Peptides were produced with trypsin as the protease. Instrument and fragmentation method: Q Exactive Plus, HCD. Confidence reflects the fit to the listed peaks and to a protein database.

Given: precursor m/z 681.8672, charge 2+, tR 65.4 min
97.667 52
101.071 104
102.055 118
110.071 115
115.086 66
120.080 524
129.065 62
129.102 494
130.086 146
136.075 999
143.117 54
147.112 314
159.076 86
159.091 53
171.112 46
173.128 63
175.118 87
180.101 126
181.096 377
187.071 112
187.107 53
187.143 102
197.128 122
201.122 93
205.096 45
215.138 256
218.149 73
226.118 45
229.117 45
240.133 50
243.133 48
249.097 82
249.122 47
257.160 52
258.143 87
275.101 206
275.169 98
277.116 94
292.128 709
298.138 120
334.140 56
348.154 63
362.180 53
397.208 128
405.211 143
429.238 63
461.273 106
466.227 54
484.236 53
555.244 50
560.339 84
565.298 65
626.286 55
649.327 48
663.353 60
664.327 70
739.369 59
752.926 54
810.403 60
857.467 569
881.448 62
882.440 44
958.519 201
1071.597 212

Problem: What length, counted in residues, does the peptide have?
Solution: 12 residues long.

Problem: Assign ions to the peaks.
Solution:
101.071	immonium Q
102.055	immonium E
129.102	y1-H2O
130.086	y1-NH3
136.075	immonium Y
147.112	y1
187.107	int VS
187.143	int LT-CO
197.128	int LT-H2O
201.122	int EV-CO
215.138	int LT
229.117	int EV
257.160	y2-H2O
258.143	y2-NH3
275.101	b2-NH3
275.169	y2
292.128	b2
298.138	int PAE
397.208	int PAEV
405.211	b3
429.238	y8^2
461.273	y4
484.236	int PAEVS
560.339	y5
857.467	y8
958.519	y9
1071.597	y10

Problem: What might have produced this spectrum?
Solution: YQLTPAEVSVQK
Probability correct: 0.99
Not ruled out: none

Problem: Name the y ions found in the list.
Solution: y1, y2, y4, y5, y8, y9 and y10.

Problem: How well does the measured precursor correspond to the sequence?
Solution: Expected m/z 681.8668; deviation +0.6 ppm.

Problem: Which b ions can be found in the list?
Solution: b2 and b3.